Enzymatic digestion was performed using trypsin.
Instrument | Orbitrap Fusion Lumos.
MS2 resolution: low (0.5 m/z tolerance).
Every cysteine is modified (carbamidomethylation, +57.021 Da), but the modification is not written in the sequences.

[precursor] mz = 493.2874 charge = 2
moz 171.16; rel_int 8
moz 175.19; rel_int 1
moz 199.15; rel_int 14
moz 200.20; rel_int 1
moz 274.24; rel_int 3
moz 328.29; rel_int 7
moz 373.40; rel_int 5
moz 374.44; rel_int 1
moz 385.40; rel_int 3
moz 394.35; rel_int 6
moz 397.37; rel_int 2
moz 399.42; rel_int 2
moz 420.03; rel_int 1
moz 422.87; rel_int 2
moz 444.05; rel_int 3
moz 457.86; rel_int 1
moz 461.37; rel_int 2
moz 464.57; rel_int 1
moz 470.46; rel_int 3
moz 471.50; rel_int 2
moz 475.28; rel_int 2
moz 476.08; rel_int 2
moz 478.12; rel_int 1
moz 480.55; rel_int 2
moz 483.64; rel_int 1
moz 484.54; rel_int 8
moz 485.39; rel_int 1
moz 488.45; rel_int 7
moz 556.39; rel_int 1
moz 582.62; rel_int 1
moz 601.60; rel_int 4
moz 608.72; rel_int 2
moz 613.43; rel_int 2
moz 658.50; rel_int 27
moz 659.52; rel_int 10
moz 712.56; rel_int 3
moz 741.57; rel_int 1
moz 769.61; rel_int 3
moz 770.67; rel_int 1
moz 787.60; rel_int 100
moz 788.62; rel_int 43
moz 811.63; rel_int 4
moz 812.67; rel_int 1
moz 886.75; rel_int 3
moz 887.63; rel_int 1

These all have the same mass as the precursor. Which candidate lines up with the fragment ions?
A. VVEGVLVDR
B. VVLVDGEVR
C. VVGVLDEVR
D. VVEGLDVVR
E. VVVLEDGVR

Answer: D, VVEGLDVVR. Matched b and y ion counts: 12 for A, 9 for B, 9 for C, 16 for D and 9 for E.

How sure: 99%
Ion assignments:
m/z 274.24: y2
m/z 373.40: y3
m/z 488.45: y4
m/z 601.60: y5
m/z 658.50: y6
m/z 787.60: y7
m/z 394.35: y7(2+)
m/z 886.75: y8
m/z 444.05: y8(2+)
m/z 199.15: b2
m/z 328.29: b3
m/z 385.40: b4
m/z 613.43: b6
m/z 712.56: b7
m/z 811.63: b8
m/z 769.61: y7-H2O
m/z 171.16: a2
m/z 484.54: prec-H2O(2+)
m/z 374.44: y3 M+1
m/z 659.52: y6 M+1
m/z 770.67: y7-H2O M+1
m/z 788.62: y7 M+1
m/z 812.67: b8 M+1
m/z 887.63: y8 M+1